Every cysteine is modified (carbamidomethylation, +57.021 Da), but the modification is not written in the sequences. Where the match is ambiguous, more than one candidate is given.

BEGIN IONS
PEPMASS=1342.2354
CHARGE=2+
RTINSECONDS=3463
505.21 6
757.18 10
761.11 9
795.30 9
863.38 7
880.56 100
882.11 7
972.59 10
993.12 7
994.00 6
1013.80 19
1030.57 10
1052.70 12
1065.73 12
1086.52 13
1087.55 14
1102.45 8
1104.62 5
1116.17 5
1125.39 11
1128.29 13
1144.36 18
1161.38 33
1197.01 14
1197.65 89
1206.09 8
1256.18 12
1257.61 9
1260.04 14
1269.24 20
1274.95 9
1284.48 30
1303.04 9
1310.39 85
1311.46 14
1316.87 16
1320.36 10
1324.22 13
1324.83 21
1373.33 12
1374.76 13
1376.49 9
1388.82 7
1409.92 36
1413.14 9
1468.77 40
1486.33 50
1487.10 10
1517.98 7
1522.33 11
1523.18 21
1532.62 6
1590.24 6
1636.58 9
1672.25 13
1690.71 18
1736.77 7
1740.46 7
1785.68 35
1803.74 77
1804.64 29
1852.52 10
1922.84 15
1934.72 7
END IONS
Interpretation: DM[+15.9949]NAIVTADTILVLGM[+15.9949]LPVNNPIVK (confidence 0.90)
Mods: oxidation on M2 and oxidation on M16
Error: +8.4 ppm
Explained intensity: 56%
Cleavages seen: 9 of 24
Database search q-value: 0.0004
Neutral mass: 2682.456 Da
Order not fixed by the main ion series: M2-T7, A8-D9, T10-I11, G15-M16, P18-K25
Marked peaks: y8 880.56, y11 1197.65, y12 1310.39, y13 1409.92, y16 1736.77, y18 1922.84, y24 2+ 1284.48, b7 761.11, b11 1161.38, b13 1373.33, b16 1690.71, b17 1803.74, y8-NH3 863.38, b11-NH3 1144.36, b12-NH3 1257.61, b14-H2O 1468.77, b17-H2O 1785.68, y12 isotope 1311.46, b17 isotope 1804.64

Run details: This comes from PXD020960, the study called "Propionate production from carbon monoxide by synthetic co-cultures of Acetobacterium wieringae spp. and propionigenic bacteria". Species in the dataset: Acetobacterium wieringae and Anaerotignum neopropionicum DSM 3847. Experimental condition: strain: Acetobacterium wieringae strain JM + Anaerotignum neopropionicum DSM 3847; material: cell pellet; treatment: carbon monoxide with 20 mM acetate; medium: basal medium with 1 mM formate, 0.1 g/L yeast extract, 20 mM acetate, CO/N2/CO2 (50:30:20) headspace; time: day 15; extract: SDS lysate, in-gel trypsin digest; fraction: gel slice 1. Digest: trypsin. Recorded with CID fragmentation (instrument: LTQ Orbitrap). MS2 resolution: low (0.5 m/z tolerance).